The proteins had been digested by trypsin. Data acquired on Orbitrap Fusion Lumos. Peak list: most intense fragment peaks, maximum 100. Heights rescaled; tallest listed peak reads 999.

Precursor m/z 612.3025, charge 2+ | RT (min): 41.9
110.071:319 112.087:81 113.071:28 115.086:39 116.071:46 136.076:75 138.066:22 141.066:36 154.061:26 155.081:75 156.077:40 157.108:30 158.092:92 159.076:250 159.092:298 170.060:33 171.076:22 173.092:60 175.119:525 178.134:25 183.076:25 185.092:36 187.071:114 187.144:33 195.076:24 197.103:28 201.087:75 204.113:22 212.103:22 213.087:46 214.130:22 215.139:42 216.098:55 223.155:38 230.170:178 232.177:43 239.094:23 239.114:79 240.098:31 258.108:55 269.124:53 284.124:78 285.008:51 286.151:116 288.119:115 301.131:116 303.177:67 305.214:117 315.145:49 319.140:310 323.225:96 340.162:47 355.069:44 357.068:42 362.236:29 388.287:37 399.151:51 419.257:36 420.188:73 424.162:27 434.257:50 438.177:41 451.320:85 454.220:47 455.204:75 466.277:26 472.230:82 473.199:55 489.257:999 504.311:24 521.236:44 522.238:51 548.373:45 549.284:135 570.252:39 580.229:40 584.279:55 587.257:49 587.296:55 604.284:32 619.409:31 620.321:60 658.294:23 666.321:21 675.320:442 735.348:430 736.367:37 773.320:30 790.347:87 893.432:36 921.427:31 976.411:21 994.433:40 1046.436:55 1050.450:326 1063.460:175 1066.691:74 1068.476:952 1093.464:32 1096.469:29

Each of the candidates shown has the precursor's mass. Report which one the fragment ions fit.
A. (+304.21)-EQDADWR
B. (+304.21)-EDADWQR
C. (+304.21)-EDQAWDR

Answer: B
Matched fragment ions of the b and y series: 3 for A, 11 for B and 5 for C.

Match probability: 99%
Fragment annotation:
175.119  y1
303.177  y2
489.257  y3
604.284  y4
675.320  y5
790.347  y6
434.257  b1
549.284  b2
620.321  b3
735.348  b4
921.427  b5
157.108  y1-H2O
158.092  y1-NH3
286.151  y2-NH3
472.230  y3-NH3
587.257  y4-NH3
658.294  y5-NH3
773.320  y6-NH3
893.432  a5
112.087  R-NH3 immonium
159.092  W immonium
305.214  tag ion